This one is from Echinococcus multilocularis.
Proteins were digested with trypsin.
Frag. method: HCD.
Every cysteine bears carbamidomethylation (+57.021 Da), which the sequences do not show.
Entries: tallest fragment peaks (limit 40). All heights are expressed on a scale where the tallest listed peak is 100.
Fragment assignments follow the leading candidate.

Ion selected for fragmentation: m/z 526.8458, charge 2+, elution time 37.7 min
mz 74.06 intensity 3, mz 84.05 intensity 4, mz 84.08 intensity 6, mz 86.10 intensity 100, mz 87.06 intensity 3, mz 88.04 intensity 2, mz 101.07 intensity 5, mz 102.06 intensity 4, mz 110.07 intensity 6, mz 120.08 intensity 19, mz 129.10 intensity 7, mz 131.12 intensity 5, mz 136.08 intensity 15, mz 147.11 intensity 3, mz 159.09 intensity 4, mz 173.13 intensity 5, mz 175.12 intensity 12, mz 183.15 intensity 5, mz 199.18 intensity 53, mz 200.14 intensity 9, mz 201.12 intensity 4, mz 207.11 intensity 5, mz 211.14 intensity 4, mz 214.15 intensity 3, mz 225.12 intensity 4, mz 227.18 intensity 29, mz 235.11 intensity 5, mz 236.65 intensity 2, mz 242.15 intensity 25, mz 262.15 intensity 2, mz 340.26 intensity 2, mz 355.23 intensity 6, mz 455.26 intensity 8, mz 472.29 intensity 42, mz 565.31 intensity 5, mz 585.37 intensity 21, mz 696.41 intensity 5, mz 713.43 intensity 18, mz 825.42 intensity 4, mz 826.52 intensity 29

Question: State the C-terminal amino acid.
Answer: R, arginine.

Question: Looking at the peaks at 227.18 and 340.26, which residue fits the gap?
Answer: It works out to 113.08, which fits leucine or isoleucine (L/I) (residue mass 113.08).

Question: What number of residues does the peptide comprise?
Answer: It has 9 residues.

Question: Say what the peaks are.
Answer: y1 = 175.12; y2 = 262.15; y4 = 472.29; y4^2 = 236.65; y5 = 585.37; y6 = 713.43; y7 = 826.52; b2 = 227.18; b3 = 340.26; y4-NH3 = 455.26; y6-NH3 = 696.41; a2 = 199.18; int LS-CO = 173.13; int IP-CO = 183.15; int LS = 201.12; int IP = 211.14; int LQ-CO = 214.15; int LQ = 242.15; int ILQ = 355.23; Q-NH3 immonium = 84.05; L/I immonium = 86.10; Q immonium = 101.07

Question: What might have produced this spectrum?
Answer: LILQIPLSR [0.99]

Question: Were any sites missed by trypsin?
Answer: Missed cleavages: none.